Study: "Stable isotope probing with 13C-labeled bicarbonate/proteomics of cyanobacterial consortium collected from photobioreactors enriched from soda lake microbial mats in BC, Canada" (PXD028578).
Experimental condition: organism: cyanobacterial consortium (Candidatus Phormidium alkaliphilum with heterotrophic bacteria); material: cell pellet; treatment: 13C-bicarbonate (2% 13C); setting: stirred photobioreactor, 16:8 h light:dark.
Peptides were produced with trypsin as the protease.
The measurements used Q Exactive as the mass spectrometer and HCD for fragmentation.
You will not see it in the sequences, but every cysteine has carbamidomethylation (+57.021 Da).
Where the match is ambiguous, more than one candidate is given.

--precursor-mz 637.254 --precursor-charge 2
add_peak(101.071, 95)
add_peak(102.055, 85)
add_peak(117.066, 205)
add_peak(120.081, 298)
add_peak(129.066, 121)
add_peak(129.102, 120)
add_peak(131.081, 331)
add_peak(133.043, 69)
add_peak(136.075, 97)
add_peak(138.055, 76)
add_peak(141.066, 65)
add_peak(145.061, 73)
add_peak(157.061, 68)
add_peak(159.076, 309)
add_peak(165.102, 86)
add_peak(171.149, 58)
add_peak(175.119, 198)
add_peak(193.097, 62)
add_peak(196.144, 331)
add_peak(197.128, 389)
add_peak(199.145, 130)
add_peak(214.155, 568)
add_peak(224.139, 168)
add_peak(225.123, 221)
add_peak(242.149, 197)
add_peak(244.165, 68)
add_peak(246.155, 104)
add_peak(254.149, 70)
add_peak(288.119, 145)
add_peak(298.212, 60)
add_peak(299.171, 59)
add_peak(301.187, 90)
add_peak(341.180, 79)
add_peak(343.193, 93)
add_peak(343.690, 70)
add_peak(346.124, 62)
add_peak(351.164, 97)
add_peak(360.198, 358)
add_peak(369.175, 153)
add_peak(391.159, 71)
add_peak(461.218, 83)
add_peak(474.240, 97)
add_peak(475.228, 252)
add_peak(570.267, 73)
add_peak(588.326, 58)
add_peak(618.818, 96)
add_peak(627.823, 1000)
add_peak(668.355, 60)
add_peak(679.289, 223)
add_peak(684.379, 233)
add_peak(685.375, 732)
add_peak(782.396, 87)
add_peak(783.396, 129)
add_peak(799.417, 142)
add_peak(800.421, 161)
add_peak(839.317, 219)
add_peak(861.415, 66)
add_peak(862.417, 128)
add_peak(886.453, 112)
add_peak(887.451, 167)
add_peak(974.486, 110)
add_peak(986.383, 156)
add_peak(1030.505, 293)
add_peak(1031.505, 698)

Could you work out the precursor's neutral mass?
1272.493 Da, obtained as 2 × (m/z − 1.00728).

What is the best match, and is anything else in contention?
SAEFCSMCGPK (0.99)

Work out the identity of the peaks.
244.165: y2, 301.187: y3, 461.218: y4, 679.289: y6, 839.317: y7, 986.383: y8, 159.076: b2, 288.119: b3, 129.102: y1-18, 141.066: b2-18, 131.081: a2, 102.055: imm E, 120.081: imm F, 133.043: imm C(cam)
Likely co-fragmented peptide: QLGSSNPLNNAR (2+, m/z 635.83): 175.119: y1, 242.149: b2, 246.155: y2, 299.171: b3, 360.198: y3, 474.240: y4, 684.379: y6